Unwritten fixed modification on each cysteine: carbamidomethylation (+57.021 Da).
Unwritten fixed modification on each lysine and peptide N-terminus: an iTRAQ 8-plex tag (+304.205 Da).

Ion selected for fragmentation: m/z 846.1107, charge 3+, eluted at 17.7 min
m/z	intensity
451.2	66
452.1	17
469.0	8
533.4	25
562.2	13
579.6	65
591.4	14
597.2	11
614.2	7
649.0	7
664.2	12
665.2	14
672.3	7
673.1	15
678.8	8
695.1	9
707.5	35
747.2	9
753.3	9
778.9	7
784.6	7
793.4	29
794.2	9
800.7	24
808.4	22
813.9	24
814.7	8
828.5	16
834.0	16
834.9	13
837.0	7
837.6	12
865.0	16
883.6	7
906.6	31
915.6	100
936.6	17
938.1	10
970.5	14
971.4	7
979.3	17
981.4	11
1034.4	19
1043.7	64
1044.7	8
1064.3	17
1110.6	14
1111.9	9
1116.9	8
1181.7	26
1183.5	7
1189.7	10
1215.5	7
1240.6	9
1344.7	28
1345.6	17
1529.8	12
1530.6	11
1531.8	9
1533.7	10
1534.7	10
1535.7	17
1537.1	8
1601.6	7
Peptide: LDPTSYEAYQQQTQQK (very strong)
PTMs: only the fixed ones
Intensity explained: 56%
Source protein: Casein kinase I homolog 2 (YCK2, P23292)
Location: 466-481
Protein's organism: Saccharomyces cerevisiae
Order not shown by the fragments: L1-D2, P3-Y6
Fragment matches:
451.2	66	y(1)
452.1	17	y(1) 13C
469.0	8	y(5)^2+
533.4	25	b(2)
562.2	13	?
579.6	65	y(2)
591.4	14	b(8)^2+
597.2	11	?
614.2	7	?
649.0	7	?
664.2	12	?
665.2	14	?
672.3	7	?
673.1	15	b(9)^2+
678.8	8	y(8)^2+
695.1	9	?
707.5	35	y(3)
747.2	9	?
753.3	9	?
778.9	7	y(10)^2+
784.6	7	?
793.4	29	?
794.2	9	?
800.7	24	?
808.4	22	y(4)
813.9	24	?
814.7	8	?
828.5	16	?
834.0	16	?
834.9	13	?
837.0	7	?
837.6	12	?
865.0	16	b(12)^2+
883.6	7	?
906.6	31	b(13)-H2O^2+
915.6	100	b(13)^2+
936.6	17	y(5)
938.1	10	?
970.5	14	b(14)-H2O^2+
971.4	7	?
979.3	17	?
981.4	11	b(6)
1034.4	19	?
1043.7	64	b(15)^2+
1044.7	8	?
1064.3	17	?
1110.6	14	b(7)
1111.9	9	?
1116.9	8	?
1181.7	26	b(8)
1183.5	7	?
1189.7	10	?
1215.5	7	?
1240.6	9	?
1344.7	28	b(9)
1345.6	17	b(9) 13C
1529.8	12	?
1530.6	11	?
1531.8	9	?
1533.7	10	?
1534.7	10	?
1535.7	17	?
1537.1	8	?
1601.6	7	?

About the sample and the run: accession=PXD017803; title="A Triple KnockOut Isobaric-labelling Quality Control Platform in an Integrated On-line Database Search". Source organism: Saccharomyces cerevisiae. The peptides result from digestion with trypsin. Acquired with CID fragmentation. Fragment masses are of low resolution, good to about 0.5 m/z.